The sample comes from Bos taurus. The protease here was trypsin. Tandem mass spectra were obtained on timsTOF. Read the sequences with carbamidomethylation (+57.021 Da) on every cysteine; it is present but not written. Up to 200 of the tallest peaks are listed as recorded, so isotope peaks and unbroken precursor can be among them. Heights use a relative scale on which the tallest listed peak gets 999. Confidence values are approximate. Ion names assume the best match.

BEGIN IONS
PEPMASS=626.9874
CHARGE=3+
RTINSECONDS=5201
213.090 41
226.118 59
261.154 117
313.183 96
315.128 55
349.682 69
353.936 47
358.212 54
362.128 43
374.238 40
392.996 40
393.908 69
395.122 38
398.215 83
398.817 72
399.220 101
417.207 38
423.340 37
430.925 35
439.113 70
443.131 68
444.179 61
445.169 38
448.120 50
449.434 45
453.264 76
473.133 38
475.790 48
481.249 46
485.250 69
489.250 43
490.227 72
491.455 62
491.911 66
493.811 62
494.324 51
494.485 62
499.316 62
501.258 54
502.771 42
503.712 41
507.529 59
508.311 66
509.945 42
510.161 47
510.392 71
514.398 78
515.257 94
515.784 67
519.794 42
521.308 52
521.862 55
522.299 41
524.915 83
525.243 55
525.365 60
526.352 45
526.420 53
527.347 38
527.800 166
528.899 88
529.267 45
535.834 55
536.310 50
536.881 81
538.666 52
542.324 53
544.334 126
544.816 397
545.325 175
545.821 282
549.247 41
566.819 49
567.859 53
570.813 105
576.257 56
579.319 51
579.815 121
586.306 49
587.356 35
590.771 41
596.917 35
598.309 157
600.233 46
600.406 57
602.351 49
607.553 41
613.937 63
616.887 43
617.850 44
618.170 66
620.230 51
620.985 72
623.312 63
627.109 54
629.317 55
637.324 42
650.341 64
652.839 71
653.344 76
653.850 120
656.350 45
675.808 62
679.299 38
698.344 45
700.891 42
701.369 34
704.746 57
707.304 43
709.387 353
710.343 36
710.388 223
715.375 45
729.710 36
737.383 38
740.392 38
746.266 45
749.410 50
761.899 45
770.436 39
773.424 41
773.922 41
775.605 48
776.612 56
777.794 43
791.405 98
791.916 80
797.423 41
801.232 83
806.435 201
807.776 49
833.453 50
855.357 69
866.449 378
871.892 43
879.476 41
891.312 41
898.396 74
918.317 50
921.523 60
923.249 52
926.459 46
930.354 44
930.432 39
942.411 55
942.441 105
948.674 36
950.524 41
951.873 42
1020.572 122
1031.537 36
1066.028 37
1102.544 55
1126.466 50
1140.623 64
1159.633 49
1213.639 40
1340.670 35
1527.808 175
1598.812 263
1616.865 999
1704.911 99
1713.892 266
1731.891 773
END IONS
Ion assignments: 261.15 is y_2 | 313.18 is int AQL | 315.13 is int DAQ | 374.24 is y_3 | 398.22 is int LFH | 399.22 is int IGVE | 444.18 is b_4-H2O | 445.17 is b_4-NH3 | 521.31 is y_4 | 579.32 is y_10(2+) | 620.99 is precursor-H2O(3+) | 650.34 is y_5 | 652.84 is y_11(2+) | 653.34 is y_11(2+) 13C | 653.85 is y_11(2+) 13C2 | 709.39 is y_12(2+) | 749.41 is y_6 | 773.42 is y_13(2+) | 773.92 is y_13(2+) 13C | 806.44 is y_7 | 866.45 is y_15(2+) | 942.44 is b_8-H2O | 1020.57 is y_9 | 1340.67 is b_12-H2O | 1527.81 is y_13-H2O | 1616.87 is y_14 | 1713.89 is y_15-H2O | 1731.89 is y_15
Proposed peptide: FDAQLFHTIGVEFLNK
P(correct): 90%
Modified residues: none
Elemental formula: C89H131N21O24
Theoretical neutral mass: 1877.9676 Da
Mass error: -14.5 ppm
Matched intensity: 35%
From protein: small monomeric GTPase (RAB9A, Q08DW1)
Taxon: Bos taurus
Measured neutral mass: 1877.940 Da
Residues the ladder does not order: T8-I9, N15-K16